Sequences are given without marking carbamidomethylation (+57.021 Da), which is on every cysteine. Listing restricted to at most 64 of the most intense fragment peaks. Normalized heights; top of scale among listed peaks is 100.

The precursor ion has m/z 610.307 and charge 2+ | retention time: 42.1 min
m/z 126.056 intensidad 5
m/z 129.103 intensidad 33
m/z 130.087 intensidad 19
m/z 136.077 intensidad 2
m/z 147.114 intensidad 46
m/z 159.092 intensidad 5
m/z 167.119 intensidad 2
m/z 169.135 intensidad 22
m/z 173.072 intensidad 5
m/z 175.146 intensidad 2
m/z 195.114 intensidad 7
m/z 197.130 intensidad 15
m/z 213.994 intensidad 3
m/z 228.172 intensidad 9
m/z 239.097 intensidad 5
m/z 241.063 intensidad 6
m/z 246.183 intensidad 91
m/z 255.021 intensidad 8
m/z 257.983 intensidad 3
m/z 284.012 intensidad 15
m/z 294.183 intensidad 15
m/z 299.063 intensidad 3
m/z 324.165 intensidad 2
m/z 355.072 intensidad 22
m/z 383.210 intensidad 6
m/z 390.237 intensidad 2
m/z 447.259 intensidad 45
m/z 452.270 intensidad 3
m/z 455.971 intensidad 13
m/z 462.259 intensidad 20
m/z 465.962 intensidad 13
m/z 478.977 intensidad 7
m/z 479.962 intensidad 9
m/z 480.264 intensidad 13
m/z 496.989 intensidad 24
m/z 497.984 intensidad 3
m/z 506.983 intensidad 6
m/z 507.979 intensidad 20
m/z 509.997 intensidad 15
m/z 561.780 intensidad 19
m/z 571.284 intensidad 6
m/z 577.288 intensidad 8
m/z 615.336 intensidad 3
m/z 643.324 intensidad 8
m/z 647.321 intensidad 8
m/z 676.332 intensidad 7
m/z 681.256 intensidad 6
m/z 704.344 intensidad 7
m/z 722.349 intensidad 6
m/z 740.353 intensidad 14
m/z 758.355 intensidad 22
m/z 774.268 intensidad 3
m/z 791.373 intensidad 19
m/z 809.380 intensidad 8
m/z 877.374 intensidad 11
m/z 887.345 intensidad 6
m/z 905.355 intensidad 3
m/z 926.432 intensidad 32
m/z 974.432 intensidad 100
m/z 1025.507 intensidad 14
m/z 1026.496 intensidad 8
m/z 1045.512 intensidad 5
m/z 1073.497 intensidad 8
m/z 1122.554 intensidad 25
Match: PPVWYDTDVK (confidence 99%)
Modified residues: none
Molecular formula: C58H82N12O17
Calculated mass: 1218.5921 Da
Bonds covered: 8 of 9
Precursor neutral mass: 1218.599 Da
Residues the ladder does not order: T7-D8
Fragment matches: 129.103 is y1-H2O, 130.087 is y1-NH3, 136.077 is Imm-Y, 147.114 is y1, 159.092 is Imm-W, 167.119 is a2, 169.135 is int(PV-CO), 195.114 is b2, 197.130 is int(PV), 228.172 is y2-H2O, 246.183 is y2, 294.183 is b3, 383.210 is int(PVW), 452.270 is a4, 462.259 is y4, 480.264 is b4, 561.780 is y9^2+, 577.288 is y5, 615.336 is a5, 643.324 is b5, 740.353 is y6, 758.355 is b6, 926.432 is y7, 974.432 is b8, 1025.507 is y8, 1045.512 is a9, 1073.497 is b9, 1122.554 is y9

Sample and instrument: The sample under study is from Homo sapiens. The fragmentation method was HCD.